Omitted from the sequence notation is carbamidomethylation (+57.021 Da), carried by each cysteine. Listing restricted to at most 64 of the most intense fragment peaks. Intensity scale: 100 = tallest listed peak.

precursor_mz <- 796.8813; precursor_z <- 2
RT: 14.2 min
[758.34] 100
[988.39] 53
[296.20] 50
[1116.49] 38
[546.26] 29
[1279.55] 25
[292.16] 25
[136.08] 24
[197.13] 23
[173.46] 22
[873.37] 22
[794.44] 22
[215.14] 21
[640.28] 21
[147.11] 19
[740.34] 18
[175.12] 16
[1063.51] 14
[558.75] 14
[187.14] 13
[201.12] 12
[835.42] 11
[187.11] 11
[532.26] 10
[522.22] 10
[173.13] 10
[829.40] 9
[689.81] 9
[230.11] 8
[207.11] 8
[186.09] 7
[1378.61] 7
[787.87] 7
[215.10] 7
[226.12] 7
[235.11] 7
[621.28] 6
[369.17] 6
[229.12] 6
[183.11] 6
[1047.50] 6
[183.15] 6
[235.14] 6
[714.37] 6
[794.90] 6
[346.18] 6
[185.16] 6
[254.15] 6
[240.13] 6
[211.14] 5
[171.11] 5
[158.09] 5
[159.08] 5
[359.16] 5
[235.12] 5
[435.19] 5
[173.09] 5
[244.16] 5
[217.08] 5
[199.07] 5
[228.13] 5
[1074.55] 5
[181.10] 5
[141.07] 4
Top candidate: ITVYKDDPDAENGR
Assignment confidence: confident
Lower-ranked matches: none
Modifications: none
Molecular formula: C67H105N19O26
Precursor mass error: +0.1 ppm
Matched intensity: 68%
Bond coverage: 10 of 13
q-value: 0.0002
Annotated peaks:
* 175.12 = y1
* 346.18 = y3
* 546.26 = y5
* 758.34 = y7
* 873.37 = y8
* 988.39 = y9
* 1116.49 = y10
* 558.75 = y10²⁺
* 1279.55 = y11
* 640.28 = y11²⁺
* 1378.61 = y12
* 689.81 = y12²⁺
* 740.34 = y13²⁺
* 215.14 = b2
* 835.42 = b7
* 1047.50 = b9
* 158.09 = y1-NH3
* 197.13 = b2-H2O
* 296.20 = b3-H2O
* 187.14 = a2
* 787.87 = precursor-H2O²⁺
* 173.13 = int(TV-CO)
* 183.11 = int(TV-H2O)
* 201.12 = int(TV)
* 292.16 = int(YK)
* 359.16 = int(KDD)
* 522.22 = int(YKDD)
* 136.08 = imm Y

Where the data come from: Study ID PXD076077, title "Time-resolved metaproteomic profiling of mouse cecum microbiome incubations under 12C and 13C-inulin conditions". The proteins had been digested by trypsin. For these measurements the instrument was Orbitrap Fusion and fragmentation was done by HCD.